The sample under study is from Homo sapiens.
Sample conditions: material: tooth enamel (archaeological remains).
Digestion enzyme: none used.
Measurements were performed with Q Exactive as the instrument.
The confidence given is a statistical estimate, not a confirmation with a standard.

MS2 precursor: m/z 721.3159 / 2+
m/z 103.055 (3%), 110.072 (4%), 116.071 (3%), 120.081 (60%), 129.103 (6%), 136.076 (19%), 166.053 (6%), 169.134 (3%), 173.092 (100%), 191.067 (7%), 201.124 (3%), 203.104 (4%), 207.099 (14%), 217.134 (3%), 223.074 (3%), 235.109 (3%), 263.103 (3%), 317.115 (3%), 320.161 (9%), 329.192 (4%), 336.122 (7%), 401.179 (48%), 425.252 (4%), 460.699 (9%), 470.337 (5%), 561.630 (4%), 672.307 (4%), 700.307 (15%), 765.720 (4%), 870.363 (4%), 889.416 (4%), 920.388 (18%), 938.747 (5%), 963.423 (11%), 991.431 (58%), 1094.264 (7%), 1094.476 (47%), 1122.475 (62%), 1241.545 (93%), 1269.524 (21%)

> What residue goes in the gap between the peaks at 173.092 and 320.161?
The match is phenylalanine (F): gap 147.069, residue mass 147.068.

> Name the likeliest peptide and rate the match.
REDPMAYGAMFPG, probability 0.99

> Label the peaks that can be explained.
173.092 is y2 | 320.161 is y3 | 401.179 is b3 | 700.307 is b6 | 920.388 is b8 | 460.699 is b8^2+ | 991.431 is b9 | 1122.475 is b10 | 1269.524 is b11 | 1094.476 is a10 | 1241.545 is a11 | 235.109 is AY internal | 120.081 is imm F | 136.076 is imm Y

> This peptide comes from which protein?
Ameloblastin (AMBN, Q9NP70), residues 269 to 281.